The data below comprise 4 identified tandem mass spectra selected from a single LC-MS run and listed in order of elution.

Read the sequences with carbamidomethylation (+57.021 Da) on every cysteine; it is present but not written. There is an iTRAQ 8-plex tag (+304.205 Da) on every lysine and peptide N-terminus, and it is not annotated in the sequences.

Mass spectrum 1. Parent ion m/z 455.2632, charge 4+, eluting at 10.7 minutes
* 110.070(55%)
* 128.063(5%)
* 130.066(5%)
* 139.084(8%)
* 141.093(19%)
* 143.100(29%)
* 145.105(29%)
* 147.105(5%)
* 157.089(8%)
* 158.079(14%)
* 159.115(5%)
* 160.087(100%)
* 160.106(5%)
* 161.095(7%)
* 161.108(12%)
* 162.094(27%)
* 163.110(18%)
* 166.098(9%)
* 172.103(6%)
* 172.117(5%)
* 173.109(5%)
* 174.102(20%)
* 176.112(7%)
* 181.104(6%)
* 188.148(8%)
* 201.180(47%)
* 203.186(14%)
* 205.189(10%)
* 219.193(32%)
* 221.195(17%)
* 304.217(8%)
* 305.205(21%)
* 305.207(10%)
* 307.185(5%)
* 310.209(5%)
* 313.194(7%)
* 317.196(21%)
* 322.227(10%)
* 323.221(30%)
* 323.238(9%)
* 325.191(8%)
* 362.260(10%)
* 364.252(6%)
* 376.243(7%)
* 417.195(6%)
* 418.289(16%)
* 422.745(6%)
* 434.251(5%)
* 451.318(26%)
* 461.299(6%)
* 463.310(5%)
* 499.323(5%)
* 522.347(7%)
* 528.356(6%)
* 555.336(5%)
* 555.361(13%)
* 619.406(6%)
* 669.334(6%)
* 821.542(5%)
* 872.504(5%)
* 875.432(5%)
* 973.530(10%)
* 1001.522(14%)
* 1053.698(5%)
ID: EGRPQEPTPAK 0.90
Explained peaks:
* 110.070(55%) unassigned
* 128.063(5%) unassigned
* 130.066(5%) unassigned
* 139.084(8%) unassigned
* 141.093(19%) unassigned
* 143.100(29%) unassigned
* 145.105(29%) unassigned
* 147.105(5%) unassigned
* 157.089(8%) unassigned
* 158.079(14%) unassigned
* 159.115(5%) unassigned
* 160.087(100%) unassigned
* 160.106(5%) unassigned
* 161.095(7%) unassigned
* 161.108(12%) unassigned
* 162.094(27%) unassigned
* 163.110(18%) unassigned
* 166.098(9%) unassigned
* 172.103(6%) unassigned
* 172.117(5%) unassigned
* 173.109(5%) unassigned
* 174.102(20%) unassigned
* 176.112(7%) unassigned
* 181.104(6%) unassigned
* 188.148(8%) unassigned
* 201.180(47%) unassigned
* 203.186(14%) unassigned
* 205.189(10%) unassigned
* 219.193(32%) unassigned
* 221.195(17%) unassigned
* 304.217(8%) unassigned
* 305.205(21%) unassigned
* 305.207(10%) unassigned
* 307.185(5%) unassigned
* 310.209(5%) y(3)²⁺
* 313.194(7%) unassigned
* 317.196(21%) unassigned
* 322.227(10%) unassigned
* 323.221(30%) unassigned
* 323.238(9%) unassigned
* 325.191(8%) unassigned
* 362.260(10%) unassigned
* 364.252(6%) unassigned
* 376.243(7%) unassigned
* 417.195(6%) unassigned
* 418.289(16%) unassigned
* 422.745(6%) unassigned
* 434.251(5%) b(1)
* 451.318(26%) y(1)
* 461.299(6%) unassigned
* 463.310(5%) unassigned
* 499.323(5%) unassigned
* 522.347(7%) y(2)
* 528.356(6%) unassigned
* 555.336(5%) unassigned
* 555.361(13%) unassigned
* 619.406(6%) y(3)
* 669.334(6%) unassigned
* 821.542(5%) unassigned
* 872.504(5%) b(5)
* 875.432(5%) unassigned
* 973.530(10%) a(6)
* 1001.522(14%) b(6)
* 1053.698(5%) unassigned

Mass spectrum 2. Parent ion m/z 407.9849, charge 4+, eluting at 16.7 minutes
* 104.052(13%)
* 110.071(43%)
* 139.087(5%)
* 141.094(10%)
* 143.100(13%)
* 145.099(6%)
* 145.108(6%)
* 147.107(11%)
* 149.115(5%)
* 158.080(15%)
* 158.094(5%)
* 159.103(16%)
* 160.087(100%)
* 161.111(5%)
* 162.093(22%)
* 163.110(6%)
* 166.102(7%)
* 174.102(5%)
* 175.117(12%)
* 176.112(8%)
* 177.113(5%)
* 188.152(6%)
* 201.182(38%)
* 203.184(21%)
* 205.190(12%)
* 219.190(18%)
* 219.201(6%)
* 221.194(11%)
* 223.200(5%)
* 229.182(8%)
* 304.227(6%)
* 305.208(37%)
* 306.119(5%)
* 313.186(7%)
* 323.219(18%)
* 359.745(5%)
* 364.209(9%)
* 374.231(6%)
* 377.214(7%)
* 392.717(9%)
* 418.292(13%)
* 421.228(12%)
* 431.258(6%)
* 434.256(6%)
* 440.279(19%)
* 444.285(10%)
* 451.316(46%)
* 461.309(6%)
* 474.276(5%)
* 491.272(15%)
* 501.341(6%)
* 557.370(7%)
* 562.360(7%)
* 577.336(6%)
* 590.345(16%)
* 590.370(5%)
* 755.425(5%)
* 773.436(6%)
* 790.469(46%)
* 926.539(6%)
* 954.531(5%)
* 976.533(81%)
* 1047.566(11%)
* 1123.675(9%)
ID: RLTDADAMK 0.99
Explained peaks:
* 104.052(13%) M immonium
* 110.071(43%) unassigned
* 139.087(5%) unassigned
* 141.094(10%) unassigned
* 143.100(13%) unassigned
* 145.099(6%) unassigned
* 145.108(6%) unassigned
* 147.107(11%) unassigned
* 149.115(5%) unassigned
* 158.080(15%) unassigned
* 158.094(5%) unassigned
* 159.103(16%) unassigned
* 160.087(100%) unassigned
* 161.111(5%) unassigned
* 162.093(22%) unassigned
* 163.110(6%) unassigned
* 166.102(7%) unassigned
* 174.102(5%) unassigned
* 175.117(12%) unassigned
* 176.112(8%) unassigned
* 177.113(5%) unassigned
* 188.152(6%) unassigned
* 201.182(38%) unassigned
* 203.184(21%) unassigned
* 205.190(12%) unassigned
* 219.190(18%) unassigned
* 219.201(6%) unassigned
* 221.194(11%) unassigned
* 223.200(5%) unassigned
* 229.182(8%) unassigned
* 304.227(6%) unassigned
* 305.208(37%) unassigned
* 306.119(5%) unassigned
* 313.186(7%) unassigned
* 323.219(18%) unassigned
* 359.745(5%) unassigned
* 364.209(9%) unassigned
* 374.231(6%) unassigned
* 377.214(7%) unassigned
* 392.717(9%) unassigned
* 418.292(13%) unassigned
* 421.228(12%) unassigned
* 431.258(6%) b(5)²⁺
* 434.256(6%) unassigned
* 440.279(19%) unassigned
* 444.285(10%) unassigned
* 451.316(46%) y(1)
* 461.309(6%) b(1)
* 474.276(5%) unassigned
* 491.272(15%) unassigned
* 501.341(6%) unassigned
* 557.370(7%) b(2)-NH3
* 562.360(7%) unassigned
* 577.336(6%) unassigned
* 590.345(16%) unassigned
* 590.370(5%) unassigned
* 755.425(5%) unassigned
* 773.436(6%) b(4)-NH3
* 790.469(46%) b(4)
* 926.539(6%) unassigned
* 954.531(5%) unassigned
* 976.533(81%) b(6)
* 1047.566(11%) b(7)
* 1123.675(9%) unassigned

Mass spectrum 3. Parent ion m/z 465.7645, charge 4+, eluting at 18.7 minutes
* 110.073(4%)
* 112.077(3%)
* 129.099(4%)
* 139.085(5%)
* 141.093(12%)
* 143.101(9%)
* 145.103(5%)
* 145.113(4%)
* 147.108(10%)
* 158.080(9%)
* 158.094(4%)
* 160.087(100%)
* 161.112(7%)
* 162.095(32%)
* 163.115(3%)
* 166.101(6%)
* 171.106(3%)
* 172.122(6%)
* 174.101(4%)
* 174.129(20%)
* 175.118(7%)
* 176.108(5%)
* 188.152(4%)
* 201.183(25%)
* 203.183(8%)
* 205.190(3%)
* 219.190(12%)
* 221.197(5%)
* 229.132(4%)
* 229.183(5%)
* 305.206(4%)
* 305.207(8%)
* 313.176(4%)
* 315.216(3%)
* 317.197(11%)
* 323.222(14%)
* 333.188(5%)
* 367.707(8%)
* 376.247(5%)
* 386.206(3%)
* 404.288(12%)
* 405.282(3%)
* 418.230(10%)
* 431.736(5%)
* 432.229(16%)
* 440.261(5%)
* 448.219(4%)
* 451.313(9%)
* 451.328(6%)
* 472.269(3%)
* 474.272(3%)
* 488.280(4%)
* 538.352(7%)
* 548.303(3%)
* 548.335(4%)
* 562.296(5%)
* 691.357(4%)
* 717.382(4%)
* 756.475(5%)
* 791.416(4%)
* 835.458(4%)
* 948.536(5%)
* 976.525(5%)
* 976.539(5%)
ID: ASRDEIFAQSK 0.90
Explained peaks:
* 110.073(4%) unassigned
* 112.077(3%) unassigned
* 129.099(4%) unassigned
* 139.085(5%) unassigned
* 141.093(12%) unassigned
* 143.101(9%) unassigned
* 145.103(5%) unassigned
* 145.113(4%) unassigned
* 147.108(10%) unassigned
* 158.080(9%) unassigned
* 158.094(4%) unassigned
* 160.087(100%) unassigned
* 161.112(7%) unassigned
* 162.095(32%) unassigned
* 163.115(3%) unassigned
* 166.101(6%) unassigned
* 171.106(3%) unassigned
* 172.122(6%) unassigned
* 174.101(4%) unassigned
* 174.129(20%) unassigned
* 175.118(7%) unassigned
* 176.108(5%) unassigned
* 188.152(4%) unassigned
* 201.183(25%) unassigned
* 203.183(8%) unassigned
* 205.190(3%) unassigned
* 219.190(12%) unassigned
* 221.197(5%) unassigned
* 229.132(4%) unassigned
* 229.183(5%) unassigned
* 305.206(4%) unassigned
* 305.207(8%) unassigned
* 313.176(4%) unassigned
* 315.216(3%) unassigned
* 317.197(11%) unassigned
* 323.222(14%) unassigned
* 333.188(5%) unassigned
* 367.707(8%) b(4)²⁺
* 376.247(5%) b(1)
* 386.206(3%) unassigned
* 404.288(12%) unassigned
* 405.282(3%) unassigned
* 418.230(10%) unassigned
* 431.736(5%) unassigned
* 432.229(16%) b(5)²⁺
* 440.261(5%) unassigned
* 448.219(4%) unassigned
* 451.313(9%) y(1)
* 451.328(6%) unassigned
* 472.269(3%) unassigned
* 474.272(3%) unassigned
* 488.280(4%) unassigned
* 538.352(7%) y(2)
* 548.303(3%) unassigned
* 548.335(4%) unassigned
* 562.296(5%) b(7)²⁺
* 691.357(4%) unassigned
* 717.382(4%) b(4)-NH3
* 756.475(5%) unassigned
* 791.416(4%) unassigned
* 835.458(4%) unassigned
* 948.536(5%) a(6)
* 976.525(5%) unassigned
* 976.539(5%) b(6)

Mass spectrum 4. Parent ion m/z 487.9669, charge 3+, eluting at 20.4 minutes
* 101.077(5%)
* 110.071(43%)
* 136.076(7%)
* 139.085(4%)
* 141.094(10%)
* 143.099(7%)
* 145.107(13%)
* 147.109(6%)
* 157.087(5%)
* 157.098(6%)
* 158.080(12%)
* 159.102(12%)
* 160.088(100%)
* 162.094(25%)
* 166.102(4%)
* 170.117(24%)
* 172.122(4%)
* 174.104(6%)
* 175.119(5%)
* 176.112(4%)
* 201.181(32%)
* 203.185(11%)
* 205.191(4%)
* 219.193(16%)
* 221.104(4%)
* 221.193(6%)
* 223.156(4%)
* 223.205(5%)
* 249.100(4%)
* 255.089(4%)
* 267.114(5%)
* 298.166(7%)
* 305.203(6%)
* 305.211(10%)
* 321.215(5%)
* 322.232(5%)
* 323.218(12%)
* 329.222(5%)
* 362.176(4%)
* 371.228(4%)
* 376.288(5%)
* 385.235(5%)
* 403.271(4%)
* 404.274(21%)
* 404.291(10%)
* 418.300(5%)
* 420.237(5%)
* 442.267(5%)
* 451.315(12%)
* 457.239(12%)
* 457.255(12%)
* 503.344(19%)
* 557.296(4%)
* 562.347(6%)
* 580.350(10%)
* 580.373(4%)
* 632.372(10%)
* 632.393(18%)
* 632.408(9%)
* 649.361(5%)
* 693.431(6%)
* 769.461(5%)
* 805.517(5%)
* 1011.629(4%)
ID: VVEHLEK 0.98
Explained peaks:
* 101.077(5%) unassigned
* 110.071(43%) H immonium
* 136.076(7%) unassigned
* 139.085(4%) unassigned
* 141.094(10%) unassigned
* 143.099(7%) unassigned
* 145.107(13%) unassigned
* 147.109(6%) unassigned
* 157.087(5%) unassigned
* 157.098(6%) unassigned
* 158.080(12%) unassigned
* 159.102(12%) unassigned
* 160.088(100%) unassigned
* 162.094(25%) unassigned
* 166.102(4%) unassigned
* 170.117(24%) unassigned
* 172.122(4%) unassigned
* 174.104(6%) unassigned
* 175.119(5%) unassigned
* 176.112(4%) unassigned
* 201.181(32%) unassigned
* 203.185(11%) unassigned
* 205.191(4%) unassigned
* 219.193(16%) unassigned
* 221.104(4%) unassigned
* 221.193(6%) unassigned
* 223.156(4%) unassigned
* 223.205(5%) unassigned
* 249.100(4%) unassigned
* 255.089(4%) unassigned
* 267.114(5%) unassigned
* 298.166(7%) unassigned
* 305.203(6%) unassigned
* 305.211(10%) intact tag
* 321.215(5%) unassigned
* 322.232(5%) unassigned
* 323.218(12%) unassigned
* 329.222(5%) unassigned
* 362.176(4%) unassigned
* 371.228(4%) unassigned
* 376.288(5%) a(1)
* 385.235(5%) b(4)²⁺
* 403.271(4%) unassigned
* 404.274(21%) b(1)
* 404.291(10%) unassigned
* 418.300(5%) unassigned
* 420.237(5%) unassigned
* 442.267(5%) unassigned
* 451.315(12%) y(1)
* 457.239(12%) unassigned
* 457.255(12%) unassigned
* 503.344(19%) b(2)
* 557.296(4%) unassigned
* 562.347(6%) y(2)-H2O
* 580.350(10%) y(2)
* 580.373(4%) unassigned
* 632.372(10%) unassigned
* 632.393(18%) b(3)
* 632.408(9%) unassigned
* 649.361(5%) unassigned
* 693.431(6%) y(3)
* 769.461(5%) b(4)
* 805.517(5%) unassigned
* 1011.629(4%) unassigned

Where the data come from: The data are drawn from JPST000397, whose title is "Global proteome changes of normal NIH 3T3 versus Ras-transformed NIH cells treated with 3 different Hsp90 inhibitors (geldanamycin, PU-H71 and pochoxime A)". The sample was taken from Mus musculus. The digesting enzyme was trypsin. The instrument was TripleTOF 5600.